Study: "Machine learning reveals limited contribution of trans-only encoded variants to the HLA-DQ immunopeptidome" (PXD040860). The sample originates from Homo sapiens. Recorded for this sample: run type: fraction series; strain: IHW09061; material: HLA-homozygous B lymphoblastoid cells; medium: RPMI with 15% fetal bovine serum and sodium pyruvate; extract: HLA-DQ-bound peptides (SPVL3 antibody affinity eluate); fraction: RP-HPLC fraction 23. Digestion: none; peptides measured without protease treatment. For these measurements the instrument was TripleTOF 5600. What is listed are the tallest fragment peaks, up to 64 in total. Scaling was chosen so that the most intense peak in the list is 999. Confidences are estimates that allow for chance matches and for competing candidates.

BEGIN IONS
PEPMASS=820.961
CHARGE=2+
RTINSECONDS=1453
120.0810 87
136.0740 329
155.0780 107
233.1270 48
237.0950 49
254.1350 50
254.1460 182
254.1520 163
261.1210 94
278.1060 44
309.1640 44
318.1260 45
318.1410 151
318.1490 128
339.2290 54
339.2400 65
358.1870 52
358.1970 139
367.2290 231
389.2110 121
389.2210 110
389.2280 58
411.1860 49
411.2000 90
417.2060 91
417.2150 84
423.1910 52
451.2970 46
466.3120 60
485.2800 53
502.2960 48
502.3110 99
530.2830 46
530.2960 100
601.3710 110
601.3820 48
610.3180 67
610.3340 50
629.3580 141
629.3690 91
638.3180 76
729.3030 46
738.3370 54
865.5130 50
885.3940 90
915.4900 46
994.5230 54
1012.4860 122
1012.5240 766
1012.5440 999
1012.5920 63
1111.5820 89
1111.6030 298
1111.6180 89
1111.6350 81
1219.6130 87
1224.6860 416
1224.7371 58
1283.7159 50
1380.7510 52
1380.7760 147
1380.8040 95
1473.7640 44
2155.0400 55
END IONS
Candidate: YPGVLVPSSRGGLPLE, near certain, 99%
Theoretical neutral mass: 1639.8934 Da; Matched intensity: 43%; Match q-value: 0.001; Taxon: Homo sapiens; Measured neutral mass: 1639.907 Da; Order taken from the database: Y1-P2, S8-L13, L15-E16
Peak identities: 358.1970 [y3]; 915.4900 [y9]; 1012.5440 [y10]; 1111.6180 [y11]; 1224.6860 [y12]; 1380.7760 [y14]; 261.1210 [b2]; 318.1410 [b3]; 417.2150 [b4]; 530.2960 [b5]; 629.3690 [b6]; 1283.7159 [b13]; 1380.7510 [b14]; 994.5230 [y10-H2O]; 233.1270 [a2]; 389.2210 [a4]; 601.3710 [a6]; 254.1520 [internal PGV]; 136.0740 [imm. Y]